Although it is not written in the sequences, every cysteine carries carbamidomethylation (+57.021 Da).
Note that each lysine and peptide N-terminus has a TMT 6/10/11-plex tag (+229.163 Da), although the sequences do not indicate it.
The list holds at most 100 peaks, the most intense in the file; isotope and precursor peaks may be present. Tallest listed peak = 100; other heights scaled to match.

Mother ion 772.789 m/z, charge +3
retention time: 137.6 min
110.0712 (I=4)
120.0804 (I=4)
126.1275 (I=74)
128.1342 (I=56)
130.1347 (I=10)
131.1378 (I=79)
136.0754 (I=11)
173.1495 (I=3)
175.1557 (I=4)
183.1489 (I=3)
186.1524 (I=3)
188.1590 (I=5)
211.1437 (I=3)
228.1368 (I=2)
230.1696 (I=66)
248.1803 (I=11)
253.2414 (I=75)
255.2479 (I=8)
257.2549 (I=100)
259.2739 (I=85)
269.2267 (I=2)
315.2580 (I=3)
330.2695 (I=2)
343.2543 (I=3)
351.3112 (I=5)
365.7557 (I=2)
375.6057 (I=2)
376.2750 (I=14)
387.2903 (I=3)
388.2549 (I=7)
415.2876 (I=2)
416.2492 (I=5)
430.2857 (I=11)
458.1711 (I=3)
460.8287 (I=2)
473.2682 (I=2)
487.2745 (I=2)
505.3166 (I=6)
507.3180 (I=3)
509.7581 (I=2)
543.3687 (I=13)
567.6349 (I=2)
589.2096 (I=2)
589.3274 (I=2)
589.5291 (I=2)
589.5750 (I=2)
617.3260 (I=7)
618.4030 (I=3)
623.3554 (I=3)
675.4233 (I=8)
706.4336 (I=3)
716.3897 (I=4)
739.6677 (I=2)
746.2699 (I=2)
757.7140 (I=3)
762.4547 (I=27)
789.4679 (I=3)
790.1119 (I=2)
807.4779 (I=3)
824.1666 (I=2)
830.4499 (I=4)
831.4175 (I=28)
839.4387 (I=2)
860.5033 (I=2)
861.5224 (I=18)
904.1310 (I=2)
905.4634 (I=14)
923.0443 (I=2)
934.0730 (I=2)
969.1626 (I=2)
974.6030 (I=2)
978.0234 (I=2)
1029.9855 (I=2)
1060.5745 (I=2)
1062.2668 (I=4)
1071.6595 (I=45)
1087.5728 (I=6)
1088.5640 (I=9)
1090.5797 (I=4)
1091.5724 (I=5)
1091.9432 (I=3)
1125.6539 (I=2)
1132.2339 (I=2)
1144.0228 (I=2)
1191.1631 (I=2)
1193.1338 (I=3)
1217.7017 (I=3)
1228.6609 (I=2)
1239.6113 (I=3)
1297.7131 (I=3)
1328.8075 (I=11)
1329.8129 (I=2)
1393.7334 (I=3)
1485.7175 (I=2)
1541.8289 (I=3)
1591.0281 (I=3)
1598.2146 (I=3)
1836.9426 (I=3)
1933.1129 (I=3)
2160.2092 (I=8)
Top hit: WGGSVDGKPIVSGLEK [99%]
Elemental formula: C97[13C]12H177N22[15N]3O29; Monoisotopic mass: 2315.3458 Da; Intensity explained: 47%; Cleavages seen: 13 of 15; Protein match: Telomerase protein component 1 (MGAL_10B058065, A0A8B6GUY8); Protein's organism: Mytilus galloprovincialis; Precursor neutral mass: 2315.345 Da; Residues the ladder does not order: G3-S4, G7-K8
Marked peaks: reporter ion 131.1378 | reporter ion 126.1275 | whole tag 230.1696 | reporter ion 128.1342 | y8 1071.6595 | b6 831.4175 | y5 762.4547 | y6 861.5224 | y1 376.2750 | reporter ion 130.1347 | y4 675.4233 | b4 617.3260 | a1 388.2549 | y2 505.3166 | b1 416.2492 | b5 716.3897 | y3 618.4030 | b8++ 623.3554 | b8-NH3 1228.6609 | y7 974.6030 | b2 473.2682 | a4 589.3274

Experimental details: The sample was sourced from Mytilus galloprovincialis. Sample conditions: run type: fraction series; material: gills; mixed conditions: control, solvent control (acetone) and TDCPP 10 µg/L at 7 and 28 days; extract: high pH reversed-phase peptide fraction; fraction: fraction 7. Peptides were produced with trypsin as the protease. Spectra from LTQ Orbitrap Elite.